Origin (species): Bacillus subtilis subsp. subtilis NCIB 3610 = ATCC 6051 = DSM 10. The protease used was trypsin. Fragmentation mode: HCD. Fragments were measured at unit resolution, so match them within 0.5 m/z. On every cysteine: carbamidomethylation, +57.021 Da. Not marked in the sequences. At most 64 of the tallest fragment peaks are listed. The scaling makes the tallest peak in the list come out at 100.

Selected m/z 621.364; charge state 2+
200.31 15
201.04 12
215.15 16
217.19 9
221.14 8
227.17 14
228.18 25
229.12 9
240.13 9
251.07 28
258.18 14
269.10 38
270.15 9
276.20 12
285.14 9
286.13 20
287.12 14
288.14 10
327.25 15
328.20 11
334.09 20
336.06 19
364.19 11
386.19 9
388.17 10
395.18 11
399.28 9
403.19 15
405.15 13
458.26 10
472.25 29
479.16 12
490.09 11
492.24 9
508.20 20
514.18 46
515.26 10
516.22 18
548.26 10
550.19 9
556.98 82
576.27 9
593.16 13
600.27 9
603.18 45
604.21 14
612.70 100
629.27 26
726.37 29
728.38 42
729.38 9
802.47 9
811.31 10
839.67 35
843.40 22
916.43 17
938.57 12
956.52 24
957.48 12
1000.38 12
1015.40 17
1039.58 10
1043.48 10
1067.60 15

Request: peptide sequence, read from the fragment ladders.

The precursor appears at m/z 621.364 with charge 2+; its neutral mass is 1240.713 Da.

Start at 19.018 (water plus a proton) and follow the y series from the C-terminus:
y? 403.19: +384.17 = a stretch of undetermined residues
y? 516.22: +113.03 = L/I
y? 629.27: +113.05 = L/I
y? 728.38: +99.11 = V
y? 843.40: +115.02 = D
y? 956.52: +113.12 = L/I
What remains between the final y ion and the whole peptide (MH+)? 285.20 = maybe E + R, or V + W; order not shown

Stepping through the b ions from the N-terminus, beginning from a proton (1.007):
b2 286.13: +285.12 = maybe E + R, or V + W; order not shown
b3 399.28: +113.15 = L/I
b4 514.18: +114.90 = D
b6 726.37: +212.19 = maybe D + P, or L/I + V; order not shown
b8 938.57: +212.20 = maybe D + P, or L/I + V; order not shown
b9 1067.60: +129.03 = E
Last b -> MH+ - H2O (whole peptide): 156.11 = R

From b 938.57, y 403.19 and the neutral mass: 99.03 = V

These singly charged ions give only part of the sequence: <gap 285.12>LDVLLVER. Mass does not tell L from I, so L stands for either.

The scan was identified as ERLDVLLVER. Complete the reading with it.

285.12: ER, 285.144 by calculation
Peptide mass: 1240.714 Da (calculated).

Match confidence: 99%
Fragment matches: 258.18 -> a2, 269.10 -> b2-NH3, 286.13 -> b2, 386.19 -> y3-NH3, 399.28 -> b3, 403.19 -> y3, 514.18 -> b4, 515.26 -> b4 isotope, 516.22 -> y4, 556.98 -> y9++, 612.70 -> precursor-H2O++, 629.27 -> y5, 726.37 -> b6, 728.38 -> y6, 729.38 -> y6 isotope, 843.40 -> y7, 938.57 -> b8, 956.52 -> y8, 957.48 -> y8 isotope, 1039.58 -> a9, 1067.60 -> b9